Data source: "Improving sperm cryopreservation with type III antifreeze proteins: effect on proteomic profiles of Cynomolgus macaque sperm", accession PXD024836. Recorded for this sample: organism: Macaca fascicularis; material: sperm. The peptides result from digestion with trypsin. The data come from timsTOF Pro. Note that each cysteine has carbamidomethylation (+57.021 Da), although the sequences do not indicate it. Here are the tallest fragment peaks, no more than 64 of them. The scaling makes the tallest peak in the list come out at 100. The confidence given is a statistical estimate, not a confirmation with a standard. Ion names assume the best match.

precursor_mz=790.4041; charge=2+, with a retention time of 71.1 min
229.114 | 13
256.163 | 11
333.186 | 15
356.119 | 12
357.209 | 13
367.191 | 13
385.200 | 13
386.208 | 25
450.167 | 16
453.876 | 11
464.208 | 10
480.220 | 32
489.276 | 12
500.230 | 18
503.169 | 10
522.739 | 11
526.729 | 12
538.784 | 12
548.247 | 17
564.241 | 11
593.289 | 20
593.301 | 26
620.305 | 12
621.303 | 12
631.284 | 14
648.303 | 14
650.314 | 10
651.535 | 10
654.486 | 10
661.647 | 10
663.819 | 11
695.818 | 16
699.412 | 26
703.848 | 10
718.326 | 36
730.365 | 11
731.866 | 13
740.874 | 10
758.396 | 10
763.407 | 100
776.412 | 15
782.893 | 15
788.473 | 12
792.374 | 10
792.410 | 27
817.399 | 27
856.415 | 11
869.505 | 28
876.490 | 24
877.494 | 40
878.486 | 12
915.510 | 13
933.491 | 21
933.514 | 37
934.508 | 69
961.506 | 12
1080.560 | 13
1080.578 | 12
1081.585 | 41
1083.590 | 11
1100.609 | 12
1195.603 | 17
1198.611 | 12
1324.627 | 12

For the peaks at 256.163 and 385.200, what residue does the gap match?
The match is glutamate (E): gap 129.037, residue mass 129.043.

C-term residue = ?
The residue is arginine (R).

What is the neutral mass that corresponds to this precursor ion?
1578.794 Da, found by subtracting 1.00728 from the m/z and multiplying the difference by 2.

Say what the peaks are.
333.186	y3
480.220	y4
593.301	y5
763.407	y7
876.490	y8
933.514	y9
1080.578	y10
1195.603	y11
740.874	y14 2+
256.163	b3
385.200	b4
500.230	b5
817.399	b8
699.412	y7-CH4SO
915.510	y9-H2O
703.848	y13-NH3 2+
731.866	y14-H2O 2+
367.191	b4-H2O
856.415	b9-H2O
357.209	a4

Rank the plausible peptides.
VGVEDFGLGLLM[Oxidation]ASR - almost certain

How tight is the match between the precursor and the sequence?
Theory gives m/z 790.4111; the error is then -8.8 ppm.

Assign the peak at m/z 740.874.
Identity of m/z 740.874: y14 2+ - the last 14 residues (GVEDFGLGLLMASR), charge 2+.